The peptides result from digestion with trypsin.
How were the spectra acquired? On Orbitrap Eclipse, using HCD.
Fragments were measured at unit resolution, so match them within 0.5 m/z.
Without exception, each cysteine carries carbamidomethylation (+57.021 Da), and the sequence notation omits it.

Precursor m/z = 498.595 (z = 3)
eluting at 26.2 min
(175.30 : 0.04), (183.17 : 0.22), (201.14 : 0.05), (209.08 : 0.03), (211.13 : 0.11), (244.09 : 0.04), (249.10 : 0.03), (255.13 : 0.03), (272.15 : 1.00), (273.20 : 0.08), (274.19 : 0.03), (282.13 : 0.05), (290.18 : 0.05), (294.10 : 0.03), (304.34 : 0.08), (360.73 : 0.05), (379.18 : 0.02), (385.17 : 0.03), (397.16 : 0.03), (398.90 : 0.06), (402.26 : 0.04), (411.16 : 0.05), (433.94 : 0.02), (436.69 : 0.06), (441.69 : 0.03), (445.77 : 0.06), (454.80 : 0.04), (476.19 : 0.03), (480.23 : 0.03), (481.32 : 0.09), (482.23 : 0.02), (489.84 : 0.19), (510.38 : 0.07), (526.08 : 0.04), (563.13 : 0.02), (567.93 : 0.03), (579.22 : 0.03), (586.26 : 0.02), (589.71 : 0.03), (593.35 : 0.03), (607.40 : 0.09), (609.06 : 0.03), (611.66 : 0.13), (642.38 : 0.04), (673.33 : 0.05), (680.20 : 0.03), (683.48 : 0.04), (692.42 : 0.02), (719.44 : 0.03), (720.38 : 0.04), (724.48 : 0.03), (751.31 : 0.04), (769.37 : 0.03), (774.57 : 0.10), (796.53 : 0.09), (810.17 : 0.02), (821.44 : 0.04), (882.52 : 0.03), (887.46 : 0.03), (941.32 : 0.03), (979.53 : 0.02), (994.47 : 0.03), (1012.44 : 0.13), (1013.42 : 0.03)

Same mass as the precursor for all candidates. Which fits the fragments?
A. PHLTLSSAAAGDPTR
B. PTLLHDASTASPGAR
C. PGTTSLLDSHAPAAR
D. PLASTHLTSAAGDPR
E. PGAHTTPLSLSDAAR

D = PLASTHLTSAAGDPR.

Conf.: confident, 99%
Fragment ions:
y2: 272.15
a2: 183.17
b13²⁺: 611.66
b2: 211.13
y8: 774.57
b6: 607.40
b10-H2O²⁺: 481.32
b6²⁺: 304.34
y7: 673.33
b3: 282.13
b7²⁺: 360.73
y13²⁺: 642.38
b9²⁺: 454.80
b8: 821.44
b7: 720.38
y9: 887.46
b10: 979.53
y6: 586.26